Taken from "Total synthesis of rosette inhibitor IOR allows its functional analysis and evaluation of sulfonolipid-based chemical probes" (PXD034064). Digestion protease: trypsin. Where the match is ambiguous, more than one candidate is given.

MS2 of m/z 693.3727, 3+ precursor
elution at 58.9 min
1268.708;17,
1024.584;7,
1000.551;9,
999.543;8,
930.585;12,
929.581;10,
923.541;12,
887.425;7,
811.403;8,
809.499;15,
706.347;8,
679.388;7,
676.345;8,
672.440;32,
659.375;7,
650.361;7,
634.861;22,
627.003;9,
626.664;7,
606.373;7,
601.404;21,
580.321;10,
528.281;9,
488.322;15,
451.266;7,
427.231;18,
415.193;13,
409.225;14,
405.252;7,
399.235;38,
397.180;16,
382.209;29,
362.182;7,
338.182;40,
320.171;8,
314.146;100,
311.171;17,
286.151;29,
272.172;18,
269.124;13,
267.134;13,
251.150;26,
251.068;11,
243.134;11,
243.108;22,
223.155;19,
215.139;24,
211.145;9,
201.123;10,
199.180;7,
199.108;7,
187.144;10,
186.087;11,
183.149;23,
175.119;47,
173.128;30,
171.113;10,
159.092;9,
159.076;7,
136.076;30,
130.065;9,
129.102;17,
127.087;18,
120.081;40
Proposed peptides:
* TVHLEETPFTNHALTIVR	99%
Monoisotopic mass: 2077.0956 Da; Explained intensity: 32%; Cleavages seen: 11 of 17; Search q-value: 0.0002; Residues the ladder does not order: T1-V2, E5-T7, P8-F9, T15-V17
Fragment assignments: {"175.119": "y1", "488.322": "y4", "601.404": "y5", "672.440": "y6", "809.499": "y7", "405.252": "y7++", "923.541": "y8", "1024.584": "y9", "1268.708": "y11", "634.861": "y11++", "626.664": "y16+++", "201.123": "b2", "338.182": "b3", "451.266": "b4", "320.171": "b3-H2O", "173.128": "a2", "120.081": "imm(F)", "627.003": "y16+++ iso1"}